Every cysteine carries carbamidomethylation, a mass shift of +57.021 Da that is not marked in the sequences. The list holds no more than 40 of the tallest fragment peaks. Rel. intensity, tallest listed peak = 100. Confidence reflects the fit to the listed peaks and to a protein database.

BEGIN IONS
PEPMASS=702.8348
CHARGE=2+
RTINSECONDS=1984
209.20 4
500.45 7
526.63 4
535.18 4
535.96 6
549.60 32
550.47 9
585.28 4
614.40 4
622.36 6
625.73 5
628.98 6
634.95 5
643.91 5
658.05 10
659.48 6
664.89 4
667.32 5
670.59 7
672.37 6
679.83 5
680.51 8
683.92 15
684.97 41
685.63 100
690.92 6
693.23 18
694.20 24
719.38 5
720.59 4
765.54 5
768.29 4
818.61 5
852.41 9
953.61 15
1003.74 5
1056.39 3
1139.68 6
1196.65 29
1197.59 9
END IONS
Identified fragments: b2 209.20, b5-H2O 535.18, b6-H2O 622.36, y12^2+ 667.32, y7 765.54, b8 768.29, y8 852.41, y9 953.61, y10 1139.68, y11 1196.65, y11 M+1 1197.59
What it could be:
1) AHGWTSAGAYEVR	99%
Chemical formula: C62H89N19O19
Precursor error: -2.3 ppm
Intensity explained: 21%
Protein: Oxysterol-binding protein homolog 1 (SWH1, P35845)
Organism: Saccharomyces cerevisiae

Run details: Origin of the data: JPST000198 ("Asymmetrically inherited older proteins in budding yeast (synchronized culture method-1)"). The biological source of the sample is Saccharomyces cerevisiae. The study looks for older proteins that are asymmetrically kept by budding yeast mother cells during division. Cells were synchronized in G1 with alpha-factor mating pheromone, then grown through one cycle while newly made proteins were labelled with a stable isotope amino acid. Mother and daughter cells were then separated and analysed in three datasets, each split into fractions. Sample conditions: material: mother cells; treatment: alpha-factor synchronization; time: one cell cycle after G1 release; fraction: fraction 15. Digestion protease: trypsin. Note that the instrument was LTQ Orbitrap. The fragment scans are low resolution (about ±0.5 m/z).